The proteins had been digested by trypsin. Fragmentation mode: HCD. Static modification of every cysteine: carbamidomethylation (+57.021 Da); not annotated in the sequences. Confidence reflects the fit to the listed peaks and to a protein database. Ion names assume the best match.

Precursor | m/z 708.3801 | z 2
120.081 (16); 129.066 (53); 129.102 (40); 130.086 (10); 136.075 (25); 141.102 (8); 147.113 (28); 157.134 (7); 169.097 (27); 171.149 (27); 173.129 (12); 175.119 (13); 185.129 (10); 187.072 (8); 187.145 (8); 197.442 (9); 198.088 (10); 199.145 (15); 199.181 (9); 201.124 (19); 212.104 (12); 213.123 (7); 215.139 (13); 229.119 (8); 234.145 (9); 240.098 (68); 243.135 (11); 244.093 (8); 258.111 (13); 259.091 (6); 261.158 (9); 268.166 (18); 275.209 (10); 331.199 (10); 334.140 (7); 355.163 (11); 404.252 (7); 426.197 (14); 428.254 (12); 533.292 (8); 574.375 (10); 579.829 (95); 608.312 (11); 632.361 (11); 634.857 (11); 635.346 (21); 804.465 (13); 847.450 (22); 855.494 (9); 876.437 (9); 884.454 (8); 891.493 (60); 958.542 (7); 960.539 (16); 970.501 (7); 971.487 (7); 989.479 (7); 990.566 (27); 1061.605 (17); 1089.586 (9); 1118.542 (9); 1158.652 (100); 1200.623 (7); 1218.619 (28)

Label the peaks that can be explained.
y1+ 147.113, y2+ 275.209, y4+ 574.375, y6+ 804.465, y7+ 891.493, y8+ 990.566, y9+ 1061.605, y10+ 1158.652, y10++ 579.829, b2+ 258.111, b3+ 355.163, b4+ 426.197, y1-H2O+ 129.102, y1-NH3+ 130.086, y11-H2O++ 634.857, y11-NH3++ 635.346, b2-H2O+ 240.098, int(PA-CO) 141.102, int(PA) 169.097, int(PAV) 268.166

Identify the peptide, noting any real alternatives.
[Acetyl]-SQPAVSTEWLKK (99%)

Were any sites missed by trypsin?
1; cleavage was missed after K11.